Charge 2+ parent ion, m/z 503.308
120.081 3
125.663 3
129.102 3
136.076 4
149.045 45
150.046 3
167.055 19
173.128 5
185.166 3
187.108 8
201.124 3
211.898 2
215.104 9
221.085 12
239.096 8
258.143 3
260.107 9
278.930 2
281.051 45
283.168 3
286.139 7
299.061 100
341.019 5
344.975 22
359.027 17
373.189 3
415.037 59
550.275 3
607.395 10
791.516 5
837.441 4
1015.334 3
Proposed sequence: DVAIPLHLK (25%)
Measured neutral mass: 1004.601 Da
Assignments:
y5 607.395
y7 791.516
b2 215.104
b3 286.139
y1-H2O 129.102
a2 187.108
a3 258.143

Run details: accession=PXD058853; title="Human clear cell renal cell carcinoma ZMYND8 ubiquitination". Organism: Homo sapiens. Conditions of this sample: strain: HEK293T; material: cell lysate immunoprecipitate; genotype: overexpression of tagged ZMYND8, ubiquitin and SPOP. For digestion, trypsin was used. Instrument for these spectra: LTQ Orbitrap Elite. Note that fragments of known charge are reported as if singly charged.